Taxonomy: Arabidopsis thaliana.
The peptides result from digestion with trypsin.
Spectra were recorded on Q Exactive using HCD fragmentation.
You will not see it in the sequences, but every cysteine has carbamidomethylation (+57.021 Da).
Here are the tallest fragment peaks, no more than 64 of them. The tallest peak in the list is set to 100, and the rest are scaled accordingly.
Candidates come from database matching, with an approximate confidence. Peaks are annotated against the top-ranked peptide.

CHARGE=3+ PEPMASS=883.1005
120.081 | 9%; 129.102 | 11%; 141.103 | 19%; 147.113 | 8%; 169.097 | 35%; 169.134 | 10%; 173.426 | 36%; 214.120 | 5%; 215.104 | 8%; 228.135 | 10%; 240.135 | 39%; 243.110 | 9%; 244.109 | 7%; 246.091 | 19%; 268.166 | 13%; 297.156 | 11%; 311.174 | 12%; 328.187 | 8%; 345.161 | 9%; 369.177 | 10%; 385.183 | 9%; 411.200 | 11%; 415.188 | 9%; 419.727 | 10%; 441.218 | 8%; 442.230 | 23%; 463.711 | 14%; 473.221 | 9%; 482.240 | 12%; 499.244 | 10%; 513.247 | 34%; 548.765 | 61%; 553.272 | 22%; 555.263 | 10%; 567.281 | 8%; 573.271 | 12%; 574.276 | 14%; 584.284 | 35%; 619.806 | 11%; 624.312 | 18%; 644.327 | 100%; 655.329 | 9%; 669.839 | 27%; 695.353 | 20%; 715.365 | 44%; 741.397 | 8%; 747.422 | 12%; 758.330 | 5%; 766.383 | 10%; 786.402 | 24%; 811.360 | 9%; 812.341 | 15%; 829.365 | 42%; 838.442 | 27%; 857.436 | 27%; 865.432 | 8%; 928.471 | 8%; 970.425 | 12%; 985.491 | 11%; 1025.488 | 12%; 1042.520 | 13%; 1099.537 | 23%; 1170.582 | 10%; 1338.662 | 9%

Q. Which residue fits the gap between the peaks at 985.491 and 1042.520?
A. Taking the difference yields 57.029, in agreement with glycine (G), residue mass 57.021.

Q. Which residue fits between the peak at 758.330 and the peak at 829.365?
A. For a gap of 71.035, the match is alanine (A), with residue mass 71.037.

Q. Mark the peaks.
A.
y1-H2O 129.102
int AP-CO 141.103
y1 147.113
int AP 169.097
int NV 214.120
int VGA 228.135
int AAP 240.135
int GAGG 243.110
b2 246.091
int APV 268.166
int PAAG 297.156
int AAAP 311.174
b3 345.161
int PAAE 369.177
int PAAGGG 411.200
b5 473.221
y12-NH3²⁺ 513.247
y6 644.327
y16²⁺ 669.839
y7 715.365
b10 758.330
y8 786.402
b11-H2O 811.360
b11-NH3 812.341
b11 829.365
y9 857.436
y10 928.471
y11 985.491
b13 1025.488
y12 1042.520
y13 1099.537
y14 1170.582
y16 1338.662

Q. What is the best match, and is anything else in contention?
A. MNVGAGGGGGAPVAAAAPAAGGGAAAAPAAEEK (confidence 99%)

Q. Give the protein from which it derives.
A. Large ribosomal subunit protein P1w (RPP1A, Q8LCW9), residues 61 to 93.

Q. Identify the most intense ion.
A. At m/z 644.327 the ion is y6, which denotes the last 6 residues (PAAEEK), charge 1+.

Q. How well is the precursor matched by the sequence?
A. Compared with the calculated m/z (883.1013), the error amounts to -0.9 ppm.